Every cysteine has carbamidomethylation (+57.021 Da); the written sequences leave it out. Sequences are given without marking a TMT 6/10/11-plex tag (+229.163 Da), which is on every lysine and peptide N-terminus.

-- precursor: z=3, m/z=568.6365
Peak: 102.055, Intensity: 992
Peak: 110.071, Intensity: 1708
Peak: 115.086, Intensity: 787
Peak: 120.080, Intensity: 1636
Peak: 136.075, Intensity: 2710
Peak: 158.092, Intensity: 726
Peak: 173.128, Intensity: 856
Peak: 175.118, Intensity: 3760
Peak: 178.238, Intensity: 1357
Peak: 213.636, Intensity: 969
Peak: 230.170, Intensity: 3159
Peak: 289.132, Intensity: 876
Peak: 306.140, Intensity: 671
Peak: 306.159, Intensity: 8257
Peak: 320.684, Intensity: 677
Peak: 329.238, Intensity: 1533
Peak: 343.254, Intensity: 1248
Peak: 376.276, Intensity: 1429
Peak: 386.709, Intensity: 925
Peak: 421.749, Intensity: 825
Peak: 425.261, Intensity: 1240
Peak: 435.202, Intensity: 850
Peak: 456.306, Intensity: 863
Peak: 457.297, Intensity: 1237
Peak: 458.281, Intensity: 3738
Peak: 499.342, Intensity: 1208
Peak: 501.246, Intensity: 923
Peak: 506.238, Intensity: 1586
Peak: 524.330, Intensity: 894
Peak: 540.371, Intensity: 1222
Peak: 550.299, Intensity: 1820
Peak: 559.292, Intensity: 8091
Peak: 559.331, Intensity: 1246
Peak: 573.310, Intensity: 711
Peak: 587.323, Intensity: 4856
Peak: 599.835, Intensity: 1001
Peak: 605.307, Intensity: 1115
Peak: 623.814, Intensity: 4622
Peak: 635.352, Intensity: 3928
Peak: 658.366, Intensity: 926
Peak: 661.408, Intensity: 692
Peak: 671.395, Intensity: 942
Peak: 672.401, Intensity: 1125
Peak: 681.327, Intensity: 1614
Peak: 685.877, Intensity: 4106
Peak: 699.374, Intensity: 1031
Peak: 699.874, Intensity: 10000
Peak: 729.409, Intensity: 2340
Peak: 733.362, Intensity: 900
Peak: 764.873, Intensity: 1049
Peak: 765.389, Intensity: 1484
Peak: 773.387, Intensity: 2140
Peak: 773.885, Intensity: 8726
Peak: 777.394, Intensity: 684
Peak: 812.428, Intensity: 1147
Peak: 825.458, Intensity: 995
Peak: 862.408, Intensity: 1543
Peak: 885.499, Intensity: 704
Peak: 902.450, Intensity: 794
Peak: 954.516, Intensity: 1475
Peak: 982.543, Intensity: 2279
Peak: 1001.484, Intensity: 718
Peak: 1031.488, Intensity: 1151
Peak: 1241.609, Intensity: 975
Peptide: LDEVREQVAEMR, probability 0.99
Modifications: only the fixed ones
Theoretical neutral mass: 1702.8875 Da
Precursor error: +0.1 ppm
Bonds covered: 10 of 11
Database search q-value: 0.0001
From protein: Apolipoprotein E (NOP53, A0ABI7Y5R7)
Taxon: Felis catus
Measured neutral mass: 1702.888 Da
Peak labels:
Peak: 102.055, Intensity: 992 <imm(E)>
Peak: 110.071, Intensity: 1708 <?>
Peak: 115.086, Intensity: 787 <?>
Peak: 120.080, Intensity: 1636 <?>
Peak: 136.075, Intensity: 2710 <?>
Peak: 158.092, Intensity: 726 <y1-NH3>
Peak: 173.128, Intensity: 856 <?>
Peak: 175.118, Intensity: 3760 <y1>
Peak: 178.238, Intensity: 1357 <?>
Peak: 213.636, Intensity: 969 <?>
Peak: 230.170, Intensity: 3159 <whole tag>
Peak: 289.132, Intensity: 876 <y2-NH3>
Peak: 306.140, Intensity: 671 <?>
Peak: 306.159, Intensity: 8257 <y2>
Peak: 320.684, Intensity: 677 <?>
Peak: 329.238, Intensity: 1533 <?>
Peak: 343.254, Intensity: 1248 <b1>
Peak: 376.276, Intensity: 1429 <?>
Peak: 386.709, Intensity: 925 <?>
Peak: 421.749, Intensity: 825 <b5^2>
Peak: 425.261, Intensity: 1240 <?>
Peak: 435.202, Intensity: 850 <y3>
Peak: 456.306, Intensity: 863 <?>
Peak: 457.297, Intensity: 1237 <?>
Peak: 458.281, Intensity: 3738 <b2>
Peak: 499.342, Intensity: 1208 <?>
Peak: 501.246, Intensity: 923 <y8-NH3^2>
Peak: 506.238, Intensity: 1586 <y4>
Peak: 524.330, Intensity: 894 <?>
Peak: 540.371, Intensity: 1222 <?>
Peak: 550.299, Intensity: 1820 <b7^2>
Peak: 559.292, Intensity: 8091 <y9^2>
Peak: 559.331, Intensity: 1246 <a3>
Peak: 573.310, Intensity: 711 <?>
Peak: 587.323, Intensity: 4856 <b3>
Peak: 599.835, Intensity: 1001 <b8^2>
Peak: 605.307, Intensity: 1115 <y5>
Peak: 623.814, Intensity: 4622 <y10^2>
Peak: 635.352, Intensity: 3928 <b9^2>
Peak: 658.366, Intensity: 926 <?>
Peak: 661.408, Intensity: 692 <?>
Peak: 671.395, Intensity: 942 <?>
Peak: 672.401, Intensity: 1125 <?>
Peak: 681.327, Intensity: 1614 <y11^2>
Peak: 685.877, Intensity: 4106 <?>
Peak: 699.374, Intensity: 1031 <?>
Peak: 699.874, Intensity: 10000 <b10^2>
Peak: 729.409, Intensity: 2340 <?>
Peak: 733.362, Intensity: 900 <y6>
Peak: 764.873, Intensity: 1049 <?>
Peak: 765.389, Intensity: 1484 <b11^2>
Peak: 773.387, Intensity: 2140 <?>
Peak: 773.885, Intensity: 8726 <?>
Peak: 777.394, Intensity: 684 <?>
Peak: 812.428, Intensity: 1147 <?>
Peak: 825.458, Intensity: 995 <b5-NH3>
Peak: 862.408, Intensity: 1543 <y7>
Peak: 885.499, Intensity: 704 <?>
Peak: 902.450, Intensity: 794 <?>
Peak: 954.516, Intensity: 1475 <b6-NH3>
Peak: 982.543, Intensity: 2279 <?>
Peak: 1001.484, Intensity: 718 <y8-NH3>
Peak: 1031.488, Intensity: 1151 <?>
Peak: 1241.609, Intensity: 975 <?>

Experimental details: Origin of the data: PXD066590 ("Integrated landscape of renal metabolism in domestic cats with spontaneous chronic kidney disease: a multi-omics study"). The sample under study is from Felis catus. Recorded for this sample: material: kidney medulla. Proteins were proteolysed with trypsin. The instrument used was Orbitrap Fusion Lumos.